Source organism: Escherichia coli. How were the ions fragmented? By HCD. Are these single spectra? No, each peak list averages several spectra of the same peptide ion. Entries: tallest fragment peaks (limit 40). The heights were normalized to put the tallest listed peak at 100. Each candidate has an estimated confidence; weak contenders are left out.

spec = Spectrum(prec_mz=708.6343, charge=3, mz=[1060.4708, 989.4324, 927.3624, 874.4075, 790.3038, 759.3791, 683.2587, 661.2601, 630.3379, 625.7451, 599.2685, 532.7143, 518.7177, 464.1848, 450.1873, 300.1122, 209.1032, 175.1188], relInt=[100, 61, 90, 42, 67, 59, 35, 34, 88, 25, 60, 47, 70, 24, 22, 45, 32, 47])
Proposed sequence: C(pyrocam)RHSHEHHADDEPC(cam)VVR - 0.99
Modified residues: cyclised carbamidomethylation on C1 and carbamidomethylation on C14; Backbone bonds with an ion: 10 of 16; From protein: Glutamate--tRNA ligase (gltX, P04805); Order not fixed by the main ion series: C1-R2, H3-H5, P13-V16
Matched peaks: 1060.4708 = y9, 927.3624 = b7, 630.3379 = y5, 790.3038 = b6, 989.4324 = y8, 599.2685 = y10^2+, 759.3791 = y6, 175.1188 = y1, 532.7143 = b8^2+, 300.1122 = b2, 874.4075 = y7, 683.2587 = b11^2+, 661.2601 = b5, 209.1032 = HA internal, 625.7451 = b10^2+, 464.1848 = b7^2+